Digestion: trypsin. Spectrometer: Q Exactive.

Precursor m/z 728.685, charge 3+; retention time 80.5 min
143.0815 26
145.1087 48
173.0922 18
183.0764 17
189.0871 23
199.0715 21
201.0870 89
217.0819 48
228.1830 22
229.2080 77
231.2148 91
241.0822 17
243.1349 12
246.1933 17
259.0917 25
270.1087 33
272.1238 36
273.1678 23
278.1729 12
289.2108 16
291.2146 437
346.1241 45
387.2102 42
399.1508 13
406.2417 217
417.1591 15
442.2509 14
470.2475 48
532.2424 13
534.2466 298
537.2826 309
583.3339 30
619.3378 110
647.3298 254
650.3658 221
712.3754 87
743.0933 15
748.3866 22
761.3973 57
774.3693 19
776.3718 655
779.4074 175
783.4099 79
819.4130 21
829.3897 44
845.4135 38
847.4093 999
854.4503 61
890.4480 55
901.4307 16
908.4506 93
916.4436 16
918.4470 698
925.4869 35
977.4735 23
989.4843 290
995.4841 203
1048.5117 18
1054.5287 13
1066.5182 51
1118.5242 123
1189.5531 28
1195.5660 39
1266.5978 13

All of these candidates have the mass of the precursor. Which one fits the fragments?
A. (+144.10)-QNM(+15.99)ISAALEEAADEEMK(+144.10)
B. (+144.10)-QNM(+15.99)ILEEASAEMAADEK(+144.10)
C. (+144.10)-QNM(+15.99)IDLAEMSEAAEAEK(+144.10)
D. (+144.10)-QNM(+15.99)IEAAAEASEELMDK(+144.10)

D; (+144.10)-QNM(+15.99)IEAAAEASEELMDK(+144.10).

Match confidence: confident, 99%
Peak labels: 847.41 = b6, 918.45 = b7, 776.37 = b5, 291.21 = y1, 537.28 = y3, 534.25 = b3, 989.48 = b8, 647.33 = b4, 650.37 = y4, 406.24 = y2, 995.48 = y7, 779.41 = y5, 1118.52 = b9, 619.34 = a4, 908.45 = y6, 201.09 = int EA, 712.38 = b5-CH4SO, 783.41 = b6-CH4SO, 854.45 = b7-CH4SO, 761.40 = y5-H2O, 890.45 = y6-H2O, 1066.52 = y8, 470.25 = b3-CH4SO, 217.08 = int SE, 145.11 = tag ion, 346.12 = int SEE, 387.21 = b2, 1195.57 = y9, 272.12 = int EAA, 925.49 = b8-CH4SO, 583.33 = b4-CH4SO, 1189.55 = b10, 143.08 = int AA, 259.09 = int EE, 189.09 = int SE-CO, 273.17 = b1, 977.47 = y7-H2O, 199.07 = int SE-H2O, 819.41 = a6, 173.09 = int EA-CO, 1048.51 = y8-H2O, 183.08 = int EA-H2O, 241.08 = int EE-H2O, 417.16 = int EASE, 1266.60 = y10, 1054.53 = b9-CH4SO, 243.13 = int IE